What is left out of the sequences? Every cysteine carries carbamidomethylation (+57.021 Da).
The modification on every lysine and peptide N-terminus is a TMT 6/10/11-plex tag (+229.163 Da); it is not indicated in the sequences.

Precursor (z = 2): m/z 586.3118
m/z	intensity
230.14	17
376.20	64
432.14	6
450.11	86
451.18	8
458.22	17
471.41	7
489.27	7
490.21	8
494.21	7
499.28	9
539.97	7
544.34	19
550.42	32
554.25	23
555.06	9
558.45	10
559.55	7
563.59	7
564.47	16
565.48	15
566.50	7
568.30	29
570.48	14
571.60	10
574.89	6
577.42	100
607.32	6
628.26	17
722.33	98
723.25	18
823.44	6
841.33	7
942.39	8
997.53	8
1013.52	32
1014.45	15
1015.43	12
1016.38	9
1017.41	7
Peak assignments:
- 450.11: y4
- 841.33: y7
- 494.21: b2
- 607.32: b3
- 722.33: b4
- 997.53: b7
- 432.14: y4-18
- 577.42: parent-18^2
- 451.18: y4 isotope
- 723.25: b4 isotope
Best match: TYLDTSSR
Conf.: high
Mods: only the fixed ones | Molecular formula: C47[13C]4H83N12[15N]O18 | Error: +0.6 ppm | Explained intensity: 43% | Species: Mus musculus | Measured neutral mass: 1170.609 Da

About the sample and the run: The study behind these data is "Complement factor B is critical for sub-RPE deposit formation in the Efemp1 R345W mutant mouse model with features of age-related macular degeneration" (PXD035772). Taxonomy: Mus musculus. Proteins were proteolysed with trypsin. MS instrument: Orbitrap Fusion Lumos | fragmentation: CID. Low-resolution MS/MS; allow 0.5 m/z on fragment masses.